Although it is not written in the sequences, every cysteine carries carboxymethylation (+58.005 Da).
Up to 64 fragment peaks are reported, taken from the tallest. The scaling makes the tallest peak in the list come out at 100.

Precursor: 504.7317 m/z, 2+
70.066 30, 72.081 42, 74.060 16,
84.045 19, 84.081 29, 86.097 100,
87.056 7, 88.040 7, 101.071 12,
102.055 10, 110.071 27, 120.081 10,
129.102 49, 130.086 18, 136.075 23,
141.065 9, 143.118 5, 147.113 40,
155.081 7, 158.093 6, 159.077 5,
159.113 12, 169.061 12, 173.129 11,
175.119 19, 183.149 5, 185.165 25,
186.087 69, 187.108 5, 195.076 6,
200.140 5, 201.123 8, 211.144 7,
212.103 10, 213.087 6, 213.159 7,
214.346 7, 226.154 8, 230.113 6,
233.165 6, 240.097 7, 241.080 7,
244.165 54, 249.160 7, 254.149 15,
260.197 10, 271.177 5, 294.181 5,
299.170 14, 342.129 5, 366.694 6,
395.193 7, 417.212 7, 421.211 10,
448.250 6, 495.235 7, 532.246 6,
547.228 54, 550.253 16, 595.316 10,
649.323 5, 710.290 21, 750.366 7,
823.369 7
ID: ANIYPNCR
P(correct): 0.95
Modifications: only the fixed ones
Chemical formula: C42H65N13O14S
Share of listed intensity explained: 37%
Protein: NADH dehydrogenase [ubiquinone] 1 beta subcomplex subunit 4 (NDUFB4, A0A8I3W2K9)
Location: 104-111
Order not fixed by the main ion series: A1-N2, P5-C7
Explained peaks: 175.119 [y1 +R], 547.228 [y4 +PNC], 710.290 [y5 +Y], 823.369 [y6 +I], 186.087 [b2 +AN], 299.170 [b3 +I], 169.061 [b2-NH3], 158.093 [a2], 271.177 [a3], 70.066 [imm. P], 86.097 [imm. L/I], 87.056 [imm. N], 136.075 [imm. Y]

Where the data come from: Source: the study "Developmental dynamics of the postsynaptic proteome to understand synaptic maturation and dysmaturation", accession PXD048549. Organisms in this study: Callithrix jacchus and Mus musculus. Peptides were produced with trypsin as the protease. How were the spectra acquired? On Q Exactive HF-X, using HCD.